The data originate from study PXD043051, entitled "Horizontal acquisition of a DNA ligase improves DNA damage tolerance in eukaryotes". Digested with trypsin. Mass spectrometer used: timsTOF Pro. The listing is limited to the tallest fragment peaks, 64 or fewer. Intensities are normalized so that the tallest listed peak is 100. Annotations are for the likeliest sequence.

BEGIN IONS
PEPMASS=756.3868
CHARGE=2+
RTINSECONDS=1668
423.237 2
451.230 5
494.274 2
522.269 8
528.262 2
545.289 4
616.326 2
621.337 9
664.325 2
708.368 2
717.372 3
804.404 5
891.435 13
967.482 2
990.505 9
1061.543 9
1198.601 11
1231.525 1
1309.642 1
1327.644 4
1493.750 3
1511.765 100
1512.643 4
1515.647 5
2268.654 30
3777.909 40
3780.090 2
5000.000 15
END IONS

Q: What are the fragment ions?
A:
545.289: y4
616.326: y5
717.372: y6
804.404: y7
891.435: y8
990.505: y9
1061.543: y10
1198.601: y11
1327.644: y12
664.325: y12^2+
451.230: b4
522.269: b5
621.337: b6
708.368: b7
967.482: b10
528.262: y4-17
1309.642: y12-18
423.237: a4
494.274: a5
1511.765: prec

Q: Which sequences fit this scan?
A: ALEHAVSSTAPC(+57.02)IR (confident, 99%)

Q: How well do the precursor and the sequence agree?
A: Referenced to the computed m/z of 756.3854, the error is +1.9 ppm.

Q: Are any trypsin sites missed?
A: The peptide contains none.